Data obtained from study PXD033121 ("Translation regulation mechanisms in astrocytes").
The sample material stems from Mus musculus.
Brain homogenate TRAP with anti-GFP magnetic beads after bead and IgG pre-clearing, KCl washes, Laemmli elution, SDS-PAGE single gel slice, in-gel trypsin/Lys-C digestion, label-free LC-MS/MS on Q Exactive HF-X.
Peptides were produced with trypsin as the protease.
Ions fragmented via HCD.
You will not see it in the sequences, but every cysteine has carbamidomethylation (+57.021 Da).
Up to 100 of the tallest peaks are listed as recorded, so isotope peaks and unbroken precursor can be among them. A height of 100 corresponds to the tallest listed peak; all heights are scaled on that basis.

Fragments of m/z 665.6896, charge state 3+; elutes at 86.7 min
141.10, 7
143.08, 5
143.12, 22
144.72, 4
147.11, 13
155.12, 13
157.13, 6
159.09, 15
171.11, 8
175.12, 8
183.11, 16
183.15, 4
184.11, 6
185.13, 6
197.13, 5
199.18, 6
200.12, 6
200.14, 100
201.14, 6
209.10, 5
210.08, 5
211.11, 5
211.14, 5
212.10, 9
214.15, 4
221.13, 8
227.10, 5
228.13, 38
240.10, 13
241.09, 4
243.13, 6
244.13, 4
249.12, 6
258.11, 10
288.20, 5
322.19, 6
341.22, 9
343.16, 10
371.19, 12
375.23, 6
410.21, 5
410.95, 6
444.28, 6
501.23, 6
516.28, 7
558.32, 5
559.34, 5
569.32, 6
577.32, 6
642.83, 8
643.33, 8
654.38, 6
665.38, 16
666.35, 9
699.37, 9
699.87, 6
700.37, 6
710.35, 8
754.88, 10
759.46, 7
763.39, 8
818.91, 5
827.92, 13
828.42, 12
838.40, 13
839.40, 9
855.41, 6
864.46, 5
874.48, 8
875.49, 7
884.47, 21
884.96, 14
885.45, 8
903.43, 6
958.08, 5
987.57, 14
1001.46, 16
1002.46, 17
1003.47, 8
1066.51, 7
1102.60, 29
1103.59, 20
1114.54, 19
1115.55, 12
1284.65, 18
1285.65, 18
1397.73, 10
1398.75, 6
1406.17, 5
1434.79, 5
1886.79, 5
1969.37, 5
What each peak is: 147.11 (y1); 710.35 (y5); 838.40 (y6); 1001.46 (y7); 501.23 (y7(2+)); 1114.54 (y8); 1284.65 (y10); 642.83 (y10(2+)); 1397.73 (y11); 699.37 (y11(2+)); 763.39 (y12(2+)); 827.92 (y13(2+)); 884.47 (y14(2+)); 228.13 (b2); 341.22 (b3); 244.13 (y2-H2O); 754.88 (y12-NH3(2+)); 818.91 (y13-H2O(2+)); 211.11 (b2-NH3); 864.46 (b8-NH3); 200.14 (a2); 143.12 (int IG-CO); 171.11 (int IG); 240.10 (int EQ-H2O); 243.13 (int IE); 258.11 (int EQ); 371.19 (int IEQ); 201.14 (a2 M+1); 643.33 (y10(2+) M+1); 828.42 (y13(2+) M+1); 839.40 (y6 M+1); 1002.46 (y7 M+1); 1003.47 (y7 M+2); 1115.55 (y8 M+1); 1285.65 (y10 M+1); 1398.75 (y11 M+1)
Interpretation: NLIEQIGLLYQEYRDK, very high, 99%
PTMs: none
Elemental formula: C90H143N23O28
Explained intensity: 54%
Backbone bonds with an ion: 10 of 15
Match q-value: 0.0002
Species: Mus musculus
Stretches of unproven order: N1-L2, G7-L8, E12-D15